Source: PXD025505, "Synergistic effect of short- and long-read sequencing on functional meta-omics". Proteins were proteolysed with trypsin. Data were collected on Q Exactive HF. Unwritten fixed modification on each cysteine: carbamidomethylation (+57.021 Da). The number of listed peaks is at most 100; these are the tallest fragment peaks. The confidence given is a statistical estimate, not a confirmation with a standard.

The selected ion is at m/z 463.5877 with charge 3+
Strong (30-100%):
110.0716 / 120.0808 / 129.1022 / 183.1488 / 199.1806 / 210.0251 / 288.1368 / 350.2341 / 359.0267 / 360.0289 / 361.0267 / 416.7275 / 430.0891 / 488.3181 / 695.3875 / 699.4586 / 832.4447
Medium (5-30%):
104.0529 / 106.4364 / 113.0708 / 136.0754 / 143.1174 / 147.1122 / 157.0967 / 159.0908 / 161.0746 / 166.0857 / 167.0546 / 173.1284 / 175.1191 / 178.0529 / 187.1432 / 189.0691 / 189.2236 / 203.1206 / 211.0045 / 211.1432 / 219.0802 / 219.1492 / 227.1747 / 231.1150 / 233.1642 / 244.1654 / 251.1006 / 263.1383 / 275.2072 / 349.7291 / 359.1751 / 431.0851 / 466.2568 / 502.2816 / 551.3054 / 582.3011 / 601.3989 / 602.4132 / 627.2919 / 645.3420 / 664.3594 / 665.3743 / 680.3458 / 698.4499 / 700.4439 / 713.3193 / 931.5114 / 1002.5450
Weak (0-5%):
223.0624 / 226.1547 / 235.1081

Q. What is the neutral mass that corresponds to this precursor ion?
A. First m/z − 1.00728, then × 3: 1387.741 Da.

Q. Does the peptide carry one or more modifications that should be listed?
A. Nope.

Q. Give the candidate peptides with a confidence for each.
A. VGMVAVHLYRPF
Certainty: 99%

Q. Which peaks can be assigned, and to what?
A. {"imm(M)": 104.05, "imm(H)": 110.07, "imm(F)": 120.08, "a2": 129.10, "imm(Y)": 136.08, "b2": 157.10, "y1": 166.09, "y2": 263.14, "b3": 288.14, "internal GMVA": 359.18, "y6 2+": 416.73, "y7 2+": 466.26, "y4": 582.30, "y11 2+": 645.34, "y5": 695.39, "y6": 832.44, "y7": 931.51, "y8": 1002.55}

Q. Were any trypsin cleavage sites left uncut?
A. Zero.

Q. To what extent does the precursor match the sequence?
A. Theoretical m/z 463.5884; mass error -1.6 ppm.

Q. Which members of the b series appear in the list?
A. b2 and b3.